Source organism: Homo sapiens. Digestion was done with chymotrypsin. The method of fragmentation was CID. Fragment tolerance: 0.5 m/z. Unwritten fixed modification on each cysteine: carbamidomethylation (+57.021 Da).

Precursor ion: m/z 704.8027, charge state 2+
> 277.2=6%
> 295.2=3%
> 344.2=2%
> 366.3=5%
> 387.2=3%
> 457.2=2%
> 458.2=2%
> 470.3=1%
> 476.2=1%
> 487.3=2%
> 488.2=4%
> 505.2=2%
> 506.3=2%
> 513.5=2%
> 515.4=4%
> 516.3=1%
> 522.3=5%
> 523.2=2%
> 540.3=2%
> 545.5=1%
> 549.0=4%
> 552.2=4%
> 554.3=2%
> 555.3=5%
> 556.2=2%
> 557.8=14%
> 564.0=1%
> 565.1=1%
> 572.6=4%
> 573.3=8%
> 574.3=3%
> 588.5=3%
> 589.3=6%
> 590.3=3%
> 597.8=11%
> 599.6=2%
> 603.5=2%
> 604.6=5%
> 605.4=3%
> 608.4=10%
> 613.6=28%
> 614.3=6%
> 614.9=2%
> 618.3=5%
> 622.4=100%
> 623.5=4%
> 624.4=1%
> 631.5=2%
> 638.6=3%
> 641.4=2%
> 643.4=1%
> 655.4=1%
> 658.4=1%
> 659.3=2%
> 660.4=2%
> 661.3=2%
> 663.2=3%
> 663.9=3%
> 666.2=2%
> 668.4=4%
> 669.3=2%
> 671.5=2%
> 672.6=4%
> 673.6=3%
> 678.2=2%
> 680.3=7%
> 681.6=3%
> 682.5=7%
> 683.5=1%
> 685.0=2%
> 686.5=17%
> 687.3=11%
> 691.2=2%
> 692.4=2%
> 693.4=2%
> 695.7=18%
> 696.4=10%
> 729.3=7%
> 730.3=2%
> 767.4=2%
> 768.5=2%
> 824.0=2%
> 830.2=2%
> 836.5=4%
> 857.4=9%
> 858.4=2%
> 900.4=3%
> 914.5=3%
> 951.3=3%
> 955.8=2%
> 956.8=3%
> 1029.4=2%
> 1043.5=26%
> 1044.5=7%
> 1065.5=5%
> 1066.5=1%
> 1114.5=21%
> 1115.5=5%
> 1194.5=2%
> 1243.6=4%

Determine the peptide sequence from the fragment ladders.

Given a precursor m/z of 704.8027 and a charge of 2+, the neutral mass equals 1407.591 Da.

The y series is read from the C-terminus and starts from water plus a proton (19.018):
y2 295.2: +276.2 = perhaps E + F, or E + M(+15.99), or L/I + Y (order unknown)
y3 366.3: +71.1 = A
y? 552.2: +185.9 = perhaps W, or A + D, or E + G, or S + V (order unknown)
y? 680.3: +128.1 = K/Q
y? 836.5: +156.2 = R
y? 951.3: +114.8 = D
y? 1065.5: +114.2 = N
y? 1194.5: +129.0 = E
What is left from the last y ion to MH+: 214.1 = perhaps D + V, or L/I + T (order unknown)

b ladder, starting at 1.007 for a proton, read from the N-terminus:
b? 573.3: +572.3 = an unassigned stretch
b? 729.3: +156.0 = R
b? 857.4: +128.1 = K/Q
b? 914.5: +57.1 = G
b? 1043.5: +129.0 = E
b? 1114.5: +71.0 = A
b? 1243.6: +129.1 = E
Last b ion to MH+ minus water: 147.0 = F

Sequence with mass gaps: <gap 214.1>ENDR(K/Q)GEAEF.

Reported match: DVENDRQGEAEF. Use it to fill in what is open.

214.1 Da is DV, whose residues add up to 214.095.
Total: 1407.590 Da calculated, 1407.591 Da from the precursor.

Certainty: 0.99
Fragment matches: 277.2 -> y2-H2O, 295.2 -> y2, 366.3 -> y3, 552.2 -> y5, 555.3 -> b5-H2O, 557.8 -> b10^2, 573.3 -> b5, 574.3 -> b5 M+1, 597.8 -> y10^2, 622.4 -> b11^2, 680.3 -> y6, 695.7 -> precursor-H2O^2, 729.3 -> b6, 730.3 -> b6 M+1, 836.5 -> y7, 857.4 -> b7, 858.4 -> b7 M+1, 914.5 -> b8, 951.3 -> y8, 1043.5 -> b9, 1044.5 -> b9 M+1, 1065.5 -> y9, 1066.5 -> y9 M+1, 1114.5 -> b10, 1115.5 -> b10 M+1, 1194.5 -> y10, 1243.6 -> b11